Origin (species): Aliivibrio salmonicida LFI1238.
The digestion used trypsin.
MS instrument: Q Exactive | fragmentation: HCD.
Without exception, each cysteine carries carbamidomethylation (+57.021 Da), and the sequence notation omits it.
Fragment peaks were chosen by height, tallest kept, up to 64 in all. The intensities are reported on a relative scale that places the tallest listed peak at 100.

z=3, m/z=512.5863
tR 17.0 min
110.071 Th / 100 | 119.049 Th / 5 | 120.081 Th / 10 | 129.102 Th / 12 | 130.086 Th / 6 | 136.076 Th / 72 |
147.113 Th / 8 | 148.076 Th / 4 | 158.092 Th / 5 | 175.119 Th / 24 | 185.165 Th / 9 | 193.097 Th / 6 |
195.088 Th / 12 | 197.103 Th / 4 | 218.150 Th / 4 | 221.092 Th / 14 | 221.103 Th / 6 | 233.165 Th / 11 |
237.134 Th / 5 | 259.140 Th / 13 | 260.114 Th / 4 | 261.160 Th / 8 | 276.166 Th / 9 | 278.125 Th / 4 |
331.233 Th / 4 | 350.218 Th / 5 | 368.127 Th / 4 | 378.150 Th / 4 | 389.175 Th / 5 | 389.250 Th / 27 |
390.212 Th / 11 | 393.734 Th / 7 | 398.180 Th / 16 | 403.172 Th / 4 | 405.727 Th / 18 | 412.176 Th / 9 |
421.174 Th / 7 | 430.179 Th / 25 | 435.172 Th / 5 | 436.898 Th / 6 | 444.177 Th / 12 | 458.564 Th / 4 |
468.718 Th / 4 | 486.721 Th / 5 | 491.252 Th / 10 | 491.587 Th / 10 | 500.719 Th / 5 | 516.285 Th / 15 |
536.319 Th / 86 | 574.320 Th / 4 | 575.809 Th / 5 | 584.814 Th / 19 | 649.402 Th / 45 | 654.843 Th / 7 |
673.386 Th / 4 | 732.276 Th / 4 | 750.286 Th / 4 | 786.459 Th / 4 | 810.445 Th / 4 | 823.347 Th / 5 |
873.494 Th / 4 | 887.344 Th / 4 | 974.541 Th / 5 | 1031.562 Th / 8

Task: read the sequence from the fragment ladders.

Neutral mass 1534.737 Da (precursor m/z 512.5863, 3+).

y series | from C-terminus | start H2O + H+ (19.018):
y1 175.119: +156.101 = R
y2 276.166: +101.047 = T
y3 389.250: +113.084 = L/I
y4 536.319: +147.069 = F
y5 649.402: +113.083 = L/I
y6 786.459: +137.057 = H
y7 873.494: +87.035 = S
y8 974.541: +101.047 = T
y9 1031.562: +57.021 = G
Whole peptide (MH+) minus the last y ion: 504.18 = residues left unassigned

b series, N-terminal residue first, counted from a proton (1.007):
b2 221.092: +220.085 = a gap that fits G + Y (order open)
b3 368.127: +147.035 = M(+15.99)
b? 750.286: +382.159 = residues left unassigned
b? 887.344: +137.058 = H

Given the precursor mass, the b ion at 368.127 and the y ion at 1031.562 break bonds that are 137.06 apart: H

These singly charged ions give only part of the sequence: {220.085}M[Oxidation]HGTSHLFLTR. I and L are not distinguished.

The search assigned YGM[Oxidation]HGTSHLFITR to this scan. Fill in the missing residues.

220.085 = YG (calculated 220.085)
Whole peptide: calculated 1534.735 Da, measured 1534.737.

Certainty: high, 99%
Explained peaks: immonium H at 110.071; y4 at 536.319; immonium Y at 136.076; y5 at 649.402; y3 at 389.250; y1 at 175.119; y10^2 at 584.814; y9^2 at 516.285; b2 at 221.092; y2-NH3 at 259.140; b8^2 at 444.177; HG internal at 195.088; LF-CO internal at 233.165; y10^3 at 390.212; prec-CH4SO^3 M+1 at 491.587; prec-CH4SO^3 at 491.252; immonium F at 120.081; y2 at 276.166; y9 at 1031.562; LF internal at 261.160; y6^2 at 393.734; a2 at 193.097; b9^2 at 500.719; b8-CH4SO at 823.347; y10-H2O^2 at 575.809; y1-NH3 at 158.092; y8 at 974.541; b8-H2O^2 at 435.172; y6 at 786.459; b3 at 368.127; y7 at 873.494; b7 at 750.286; b7-H2O at 732.276; b8 at 887.344
Another precursor seems to contribute: LVHVQDIAK (2+, m/z 511.80): y1 at 147.113; y2 at 218.150; y3 at 331.233; b3 at 350.218; y5 at 574.320; y6 at 673.386; y7 at 810.445